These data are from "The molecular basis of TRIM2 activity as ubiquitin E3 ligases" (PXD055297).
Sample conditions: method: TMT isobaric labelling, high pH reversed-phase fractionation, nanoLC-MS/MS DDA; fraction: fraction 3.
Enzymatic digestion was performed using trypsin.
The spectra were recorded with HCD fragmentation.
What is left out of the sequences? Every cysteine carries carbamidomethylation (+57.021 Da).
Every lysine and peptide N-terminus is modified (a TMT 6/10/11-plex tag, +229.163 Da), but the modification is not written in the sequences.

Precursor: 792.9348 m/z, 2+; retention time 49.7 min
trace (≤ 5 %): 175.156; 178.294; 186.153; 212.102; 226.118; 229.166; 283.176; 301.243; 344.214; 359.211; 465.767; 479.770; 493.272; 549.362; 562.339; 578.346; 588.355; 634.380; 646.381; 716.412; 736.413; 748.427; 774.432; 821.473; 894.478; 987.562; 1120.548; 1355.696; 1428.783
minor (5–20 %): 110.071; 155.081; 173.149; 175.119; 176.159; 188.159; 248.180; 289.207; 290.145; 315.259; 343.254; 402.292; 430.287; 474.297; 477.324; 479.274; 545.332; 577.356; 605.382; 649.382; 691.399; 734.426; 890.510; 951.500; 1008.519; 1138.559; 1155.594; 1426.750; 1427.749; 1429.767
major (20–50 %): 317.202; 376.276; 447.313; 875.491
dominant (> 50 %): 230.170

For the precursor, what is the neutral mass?
1583.855 Da, found by subtracting 1.00728 from the m/z and multiplying the difference by 2.

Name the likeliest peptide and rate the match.
SLFGGGTSSDAK [almost certain]

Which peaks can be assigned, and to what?
230.170 is cleaved tag | 447.313 is y2 | 376.276 is y1 | 317.202 is b1 | 430.287 is b2 | 1138.559 is b10 | 1008.519 is y9 | 577.356 is b3 | 402.292 is a2 | 1155.594 is y10 | 691.399 is b5 | 289.207 is a1 | 951.500 is y8 | 649.382 is y4 | 894.478 is y7 | 562.339 is y3 | 634.380 is b4 | 736.413 is y5 | 748.427 is b6 | 549.362 is a3 | 1120.548 is b10-H2O

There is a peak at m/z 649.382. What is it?
What appears at m/z 649.382 is y4, namely the last 4 residues (SDAK), charge 1+.

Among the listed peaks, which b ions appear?
b1, b2, b3, b4, b5, b6 and b10.